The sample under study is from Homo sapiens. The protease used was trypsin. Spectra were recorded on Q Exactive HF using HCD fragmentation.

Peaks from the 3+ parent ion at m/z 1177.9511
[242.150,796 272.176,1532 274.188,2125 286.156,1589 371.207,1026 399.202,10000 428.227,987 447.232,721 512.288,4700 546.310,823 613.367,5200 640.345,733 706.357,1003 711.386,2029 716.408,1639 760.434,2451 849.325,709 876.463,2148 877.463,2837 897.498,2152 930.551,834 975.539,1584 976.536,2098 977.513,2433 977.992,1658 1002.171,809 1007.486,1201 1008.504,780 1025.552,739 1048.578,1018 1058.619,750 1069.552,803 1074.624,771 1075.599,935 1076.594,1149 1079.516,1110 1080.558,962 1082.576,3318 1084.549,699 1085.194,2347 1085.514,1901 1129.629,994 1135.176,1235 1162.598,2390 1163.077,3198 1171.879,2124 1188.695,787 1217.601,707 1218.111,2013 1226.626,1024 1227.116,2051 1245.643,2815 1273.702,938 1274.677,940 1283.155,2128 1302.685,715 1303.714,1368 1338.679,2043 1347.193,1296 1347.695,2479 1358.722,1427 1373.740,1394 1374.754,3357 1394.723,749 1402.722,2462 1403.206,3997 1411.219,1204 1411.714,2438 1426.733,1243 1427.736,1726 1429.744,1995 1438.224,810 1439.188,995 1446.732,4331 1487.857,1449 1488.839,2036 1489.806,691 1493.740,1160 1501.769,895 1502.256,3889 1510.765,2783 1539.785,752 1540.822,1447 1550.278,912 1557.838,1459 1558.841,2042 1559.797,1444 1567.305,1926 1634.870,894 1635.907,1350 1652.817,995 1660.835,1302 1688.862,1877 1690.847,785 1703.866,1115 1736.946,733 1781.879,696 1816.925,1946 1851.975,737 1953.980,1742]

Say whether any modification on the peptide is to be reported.
Yes, modified as follows: acetylation on the N-terminus.

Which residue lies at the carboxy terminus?
Arginine, R.

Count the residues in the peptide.
Residues: 30.

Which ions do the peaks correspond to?
242.150 [int. IQ], 274.188 [y2], 286.156 [int. VW], 371.207 [a3], 399.202 [b3], 428.227 [int. WIQ], 512.288 [b4], 613.367 [y5], 640.345 [b5], 711.386 [b6], 760.434 [y6], 897.498 [y7], 1025.552 [y8], 1069.552 [y18++], 1082.576 [y9], 1162.598 [y20++], 1217.601 [y21-H2O++], 1218.111 [y21-NH3++], 1226.626 [y21++], 1245.643 [y10], 1283.155 [y22++], 1338.679 [y23-NH3++], 1347.193 [y23++], 1347.695 [y23++ M+1], 1358.722 [y11], 1394.723 [b12], 1402.722 [y24-NH3++], 1411.219 [y24++], 1411.714 [y24++ M+1], 1429.744 [y12], 1438.224 [y25-NH3++], 1446.732 [y25++], 1501.769 [y26-H2O++], 1502.256 [y26-NH3++], 1510.765 [y26++], 1557.838 [y13], 1558.841 [y13 M+1], 1567.305 [y27++], 1688.862 [y14], 1816.925 [y15], 1953.980 [y16]

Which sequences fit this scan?
[Acetyl]-AVWIQAQQLQGEALHQMQALYGQHFPIEVR (0.90)

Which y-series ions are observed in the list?
y2, y5, y6, y7, y8, y9, y10, y11, y12, y13, y14, y15, y16, y18, y20, y21, y22, y23, y24, y25, y26 and y27.